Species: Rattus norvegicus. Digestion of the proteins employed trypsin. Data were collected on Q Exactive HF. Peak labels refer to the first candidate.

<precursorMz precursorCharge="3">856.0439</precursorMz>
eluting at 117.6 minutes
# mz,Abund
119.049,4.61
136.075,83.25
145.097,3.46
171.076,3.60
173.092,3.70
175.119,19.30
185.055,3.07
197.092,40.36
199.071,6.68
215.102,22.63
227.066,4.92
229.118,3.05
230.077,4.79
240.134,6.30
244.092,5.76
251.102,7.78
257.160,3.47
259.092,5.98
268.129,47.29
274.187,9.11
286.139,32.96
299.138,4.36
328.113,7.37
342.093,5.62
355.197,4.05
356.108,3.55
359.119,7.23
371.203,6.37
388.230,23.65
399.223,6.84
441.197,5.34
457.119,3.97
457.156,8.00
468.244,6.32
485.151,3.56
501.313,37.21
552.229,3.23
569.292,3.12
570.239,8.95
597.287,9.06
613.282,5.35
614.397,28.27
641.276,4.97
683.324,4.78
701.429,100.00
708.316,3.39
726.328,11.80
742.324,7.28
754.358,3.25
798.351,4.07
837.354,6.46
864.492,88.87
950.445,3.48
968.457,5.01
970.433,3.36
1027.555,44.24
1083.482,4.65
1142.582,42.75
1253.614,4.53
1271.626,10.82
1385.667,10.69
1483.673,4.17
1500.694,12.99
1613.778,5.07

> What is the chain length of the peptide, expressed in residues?
21 residues long.

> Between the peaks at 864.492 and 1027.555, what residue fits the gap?
That is a gap of 163.063, so it matches tyrosine (Y) (residue mass 163.063).

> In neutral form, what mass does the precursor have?
Using (m/z − 1.00728) × 3, the mass is 2565.110 Da.

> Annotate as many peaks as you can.
y1 +R: 175.119
y2 +V: 274.187
y3 +N: 388.230
y4 +L: 501.313
y5 +L: 614.397
y6 +S: 701.429
y7 +Y: 864.492
y8 +Y: 1027.555
y9 +D: 1142.582
y10 +E: 1271.626
y11 +N: 1385.667
y12 +D: 1500.694
y13 +L: 1613.778
b2 +[Acetyl]-AT: 215.102
b3 +A: 286.139
b4 +L: 399.223
y2-NH3: 257.160
y3-NH3: 371.203
y10-H2O: 1253.614
y12-NH3: 1483.673
b2-H2O: 197.092
b3-H2O: 268.129
b5-H3PO4: 468.244
b6-H3PO4: 597.287
b7-H3PO4: 726.328
b9-H3PO4: 968.457
b10-H3PO4: 1083.482
int TA-CO: 145.097
int TA: 173.092
int LD: 229.118
int DN: 230.077
int NE: 244.092
int YS: 251.102
int EE: 259.092
int DNE: 359.119
immonium Y: 136.075

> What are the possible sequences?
{"[Acetyl]-ATALS[Phospho]EEELDNEDYYSLLNVR": "99%"}

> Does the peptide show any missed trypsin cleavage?
No missed cleavages.

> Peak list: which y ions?
y1, y2, y3, y4, y5, y6, y7, y8, y9, y10, y11, y12 and y13.